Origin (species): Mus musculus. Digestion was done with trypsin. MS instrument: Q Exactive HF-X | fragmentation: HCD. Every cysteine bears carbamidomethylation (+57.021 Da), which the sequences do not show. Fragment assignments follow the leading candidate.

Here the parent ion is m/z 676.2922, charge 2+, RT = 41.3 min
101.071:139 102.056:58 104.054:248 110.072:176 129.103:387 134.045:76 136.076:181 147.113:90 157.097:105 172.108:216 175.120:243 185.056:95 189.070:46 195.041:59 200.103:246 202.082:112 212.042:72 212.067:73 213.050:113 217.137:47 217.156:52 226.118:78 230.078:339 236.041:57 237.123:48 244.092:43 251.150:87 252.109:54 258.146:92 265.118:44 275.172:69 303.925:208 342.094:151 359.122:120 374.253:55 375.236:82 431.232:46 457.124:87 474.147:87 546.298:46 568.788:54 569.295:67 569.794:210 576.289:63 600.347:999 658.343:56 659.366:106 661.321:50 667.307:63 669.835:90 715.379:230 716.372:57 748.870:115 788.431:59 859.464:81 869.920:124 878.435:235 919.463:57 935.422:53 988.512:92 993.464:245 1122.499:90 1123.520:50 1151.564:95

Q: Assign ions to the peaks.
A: imm(Q) at 101.071, imm(E) at 102.056, imm(Y) at 136.076, y1 at 175.120, a2 at 202.082, b2-18 at 212.067, b2-17 at 213.050, internal PQ at 226.118, b2 at 230.078, internal NE at 244.092, b3-17 at 342.094, b3 at 359.122, y3 at 375.236, b4-17 at 457.124, b4 at 474.147, y5 at 600.347, y6 at 715.379, y7 at 878.435, y8 at 993.464, y9 at 1122.499

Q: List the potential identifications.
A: DNEDYDPQTVR [confident]

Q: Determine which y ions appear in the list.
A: y1, y3, y5, y6, y7, y8 and y9.

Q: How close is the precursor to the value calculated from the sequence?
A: The calculated m/z equals 676.2917; accordingly, the error equals +0.8 ppm.

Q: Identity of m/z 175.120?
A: m/z: 175.120 | Ion: y1 | Description: the last residue (R), charge 1+